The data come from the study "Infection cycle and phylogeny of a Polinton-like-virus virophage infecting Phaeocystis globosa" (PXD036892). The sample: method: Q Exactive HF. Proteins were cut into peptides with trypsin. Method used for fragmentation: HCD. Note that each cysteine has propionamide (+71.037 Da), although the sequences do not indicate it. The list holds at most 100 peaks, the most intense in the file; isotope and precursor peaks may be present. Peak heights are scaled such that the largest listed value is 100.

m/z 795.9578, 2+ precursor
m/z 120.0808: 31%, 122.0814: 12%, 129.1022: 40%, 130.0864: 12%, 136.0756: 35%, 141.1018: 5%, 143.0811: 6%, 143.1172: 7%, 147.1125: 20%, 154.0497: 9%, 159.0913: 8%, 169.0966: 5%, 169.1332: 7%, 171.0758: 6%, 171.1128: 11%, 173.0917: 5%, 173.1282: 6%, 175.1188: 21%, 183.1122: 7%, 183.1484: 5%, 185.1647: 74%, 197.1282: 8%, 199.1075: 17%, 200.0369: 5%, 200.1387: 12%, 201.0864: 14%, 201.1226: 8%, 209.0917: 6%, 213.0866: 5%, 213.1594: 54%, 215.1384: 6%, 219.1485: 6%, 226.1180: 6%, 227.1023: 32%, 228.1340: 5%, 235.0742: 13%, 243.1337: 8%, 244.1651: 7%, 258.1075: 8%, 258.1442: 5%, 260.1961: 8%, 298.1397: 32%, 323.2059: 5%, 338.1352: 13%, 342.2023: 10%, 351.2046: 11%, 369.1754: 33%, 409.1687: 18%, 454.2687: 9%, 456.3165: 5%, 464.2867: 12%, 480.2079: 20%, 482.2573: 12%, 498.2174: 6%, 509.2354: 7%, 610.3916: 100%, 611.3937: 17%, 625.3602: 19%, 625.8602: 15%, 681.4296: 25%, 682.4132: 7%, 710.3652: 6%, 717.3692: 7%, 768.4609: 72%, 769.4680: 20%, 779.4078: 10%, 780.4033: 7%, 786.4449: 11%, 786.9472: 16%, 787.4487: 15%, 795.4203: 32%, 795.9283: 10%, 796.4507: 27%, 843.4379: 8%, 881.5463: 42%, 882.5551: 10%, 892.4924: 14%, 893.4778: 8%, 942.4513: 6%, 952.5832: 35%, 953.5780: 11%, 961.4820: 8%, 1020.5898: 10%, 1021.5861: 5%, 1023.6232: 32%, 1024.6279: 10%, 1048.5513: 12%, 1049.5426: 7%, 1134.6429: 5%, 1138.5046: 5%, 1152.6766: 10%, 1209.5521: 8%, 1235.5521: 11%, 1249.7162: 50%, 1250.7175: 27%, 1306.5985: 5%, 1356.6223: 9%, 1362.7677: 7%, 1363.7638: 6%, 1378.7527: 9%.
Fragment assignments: y1+ +K = 147.1125, y2+ +I = 260.1961, y4+ +PV = 456.3165, y6+ +PG = 610.3916, y7+ +A = 681.4296, y8+ +S = 768.4609, y9+ +I = 881.5463, y10+ +A = 952.5832, y11+ +A = 1023.6232, y13+ +PE = 1249.7162, y13++ = 625.3602, y14+ +E = 1378.7527, b2+ +VI = 213.1594, b3+ +E = 342.2023, b7+ = 710.3652, y1-H2O+ = 129.1022, y1-NH3+ = 130.0864, y12-H2O+ = 1134.6429, a2+ = 185.1647, precursor-H2O++ = 786.9472, internal-AP-CO = 141.1018, internal-AA = 143.0811, internal-AP = 169.0966, internal-PV-CO = 169.1332, internal-EA-CO = 173.0917, internal-IS-CO = 173.1282, internal-IS-H2O = 183.1122, internal-PV = 197.1282, internal-EP-CO = 199.1075, internal-EA = 201.0864, internal-IS = 201.1226, internal-EP-H2O = 209.0917, internal-IE-CO = 215.1384, internal-APG = 226.1180, internal-EP = 227.1023, internal-IE = 243.1337, internal-PEA = 298.1397, internal-PGPV = 351.2046, internal-PEAA = 369.1754, internal-PGPVI = 464.2867, internal-PEAAI = 482.2573, y6+ isotope = 611.3937, y13++ isotope = 625.8602, y8+ isotope = 769.4680, precursor-H2O++ isotope = 787.4487, y9+ isotope = 882.5551, y10+ isotope = 953.5780, y11+ isotope = 1024.6279, y13+ isotope = 1250.7175
Ranking:
* VIEPEAAISAPGPVIK (prob. 99%)
Modified residues: none
Error: -1.1 ppm
Cleavages seen: 11 of 15
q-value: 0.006
Precursor neutral mass: 1589.901 Da
Cleavage: one end was not made by the enzyme
Order taken from the database: V1-I2, P4-E5, P11-G12, P13-V14